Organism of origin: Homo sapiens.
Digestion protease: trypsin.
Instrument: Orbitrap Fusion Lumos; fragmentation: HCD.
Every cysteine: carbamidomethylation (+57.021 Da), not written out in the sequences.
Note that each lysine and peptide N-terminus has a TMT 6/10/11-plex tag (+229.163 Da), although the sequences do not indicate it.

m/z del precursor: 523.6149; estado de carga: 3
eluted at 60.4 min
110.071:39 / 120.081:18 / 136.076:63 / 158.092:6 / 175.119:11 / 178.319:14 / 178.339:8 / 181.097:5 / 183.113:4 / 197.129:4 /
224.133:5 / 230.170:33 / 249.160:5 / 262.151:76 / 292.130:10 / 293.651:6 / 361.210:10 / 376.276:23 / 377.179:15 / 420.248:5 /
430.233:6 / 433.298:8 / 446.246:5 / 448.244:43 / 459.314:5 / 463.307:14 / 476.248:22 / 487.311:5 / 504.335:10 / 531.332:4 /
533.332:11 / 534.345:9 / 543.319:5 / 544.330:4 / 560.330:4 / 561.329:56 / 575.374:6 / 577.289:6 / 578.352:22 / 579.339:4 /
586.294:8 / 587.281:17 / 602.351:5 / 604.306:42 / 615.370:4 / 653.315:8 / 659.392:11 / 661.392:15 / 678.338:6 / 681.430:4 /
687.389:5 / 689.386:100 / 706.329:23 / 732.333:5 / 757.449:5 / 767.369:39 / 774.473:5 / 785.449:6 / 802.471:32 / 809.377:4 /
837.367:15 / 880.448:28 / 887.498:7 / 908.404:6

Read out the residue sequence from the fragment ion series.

Precursor at m/z 523.6149 and 3+, hence neutral mass 1567.823 Da.

y series, read from the C-terminus, beginning at water plus a proton (19.018):
y1 175.119: +156.101 = R
y2 262.151: +87.032 = S
y3 377.179: +115.028 = D
y4 476.248: +99.069 = V
y5 604.306: +128.058 = Q
y6 767.369: +163.063 = Y
y7 880.448: +113.079 = L/I
From the end of the y ladder to the whole peptide (MH+): 688.38 = a stretch of undetermined residues

With a proton (1.007) as the starting point, the b ladder from the N-terminus reads:
b1 361.210: +360.203 = M with the terminal +229.16
b2 448.244: +87.034 = S
b3 561.329: +113.085 = L/I
b4 689.386: +128.057 = Q
b5 802.471: +113.085 = L/I

The matched sequence, MSLQLYQVDSR, has a theoretical mass of 1567.823 Da. Note that the steps do not separate L from I.

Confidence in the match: 0.99
What each peak is: {"y1": 175.12, "y2": 262.15, "y3": 377.18, "y4": 476.25, "y5": 604.31, "y6": 767.37, "y7": 880.45, "b1": 361.21, "b2": 448.24, "b3": 561.33, "b4": 689.39, "b5": 802.47, "y1-17": 158.09, "y5-18": 586.29, "y5-17": 587.28, "y5-18^2+": 293.65, "b2-18": 430.23, "b3-18": 543.32, "b5-17": 785.45, "a2": 420.25, "a3": 533.33, "a4": 661.39, "a5": 774.47, "int(YQ)": 292.13, "imm Y": 136.08, "intact tag": 230.17}